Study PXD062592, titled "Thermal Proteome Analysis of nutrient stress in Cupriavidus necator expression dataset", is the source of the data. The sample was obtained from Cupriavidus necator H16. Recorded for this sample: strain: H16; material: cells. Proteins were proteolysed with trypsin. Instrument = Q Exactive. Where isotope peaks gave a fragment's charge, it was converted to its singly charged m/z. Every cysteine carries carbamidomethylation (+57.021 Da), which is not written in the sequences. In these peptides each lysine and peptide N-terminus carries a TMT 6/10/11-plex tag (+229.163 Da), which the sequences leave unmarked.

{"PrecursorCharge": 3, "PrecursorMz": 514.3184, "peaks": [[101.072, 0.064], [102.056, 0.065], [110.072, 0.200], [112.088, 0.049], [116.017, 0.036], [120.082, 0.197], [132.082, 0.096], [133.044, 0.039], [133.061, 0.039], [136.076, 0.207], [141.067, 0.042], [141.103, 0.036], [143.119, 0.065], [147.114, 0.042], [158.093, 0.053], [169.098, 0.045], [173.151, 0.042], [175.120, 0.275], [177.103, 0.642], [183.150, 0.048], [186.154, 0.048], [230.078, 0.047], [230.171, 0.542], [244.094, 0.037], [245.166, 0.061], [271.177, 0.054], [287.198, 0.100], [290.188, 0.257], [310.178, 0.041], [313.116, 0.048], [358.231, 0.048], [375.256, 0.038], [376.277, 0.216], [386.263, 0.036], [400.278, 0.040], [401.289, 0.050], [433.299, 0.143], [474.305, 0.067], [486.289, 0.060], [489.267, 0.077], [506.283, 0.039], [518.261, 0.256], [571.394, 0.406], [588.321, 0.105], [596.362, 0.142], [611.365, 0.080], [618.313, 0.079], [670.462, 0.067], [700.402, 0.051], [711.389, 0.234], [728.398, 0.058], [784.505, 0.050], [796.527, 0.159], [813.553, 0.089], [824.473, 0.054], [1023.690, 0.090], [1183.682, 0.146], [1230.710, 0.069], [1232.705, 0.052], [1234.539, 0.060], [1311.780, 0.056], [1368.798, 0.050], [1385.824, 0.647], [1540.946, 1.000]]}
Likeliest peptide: GACPLPALRK
Chance of being right: 90%
Elemental formula: C63[13C]8H123N17[15N]2O16S
Calculated monoisotopic mass: 1539.9325 Da
Precursor mass error: +0.6 ppm
Source protein: Indole-3-glycerol phosphate synthase (trpC, Q0K6I0)
Position in protein: 117-126
Taxon: Cupriavidus necator
Observed mass: 1539.933 Da
Order not fixed by the main ion series: G1-A2, P4-L5, P6-R9
Marked peaks: immonium R-NH3 at 112.088; immonium C(cam) at 133.044; cleaved tag at 230.171; b2 at 358.231; y1 at 376.277; b3 at 518.261; a5 at 700.402; b5 at 728.398; y5-NH3 at 796.527; y5 at 813.553; y7 at 1023.690; precursor at 1540.946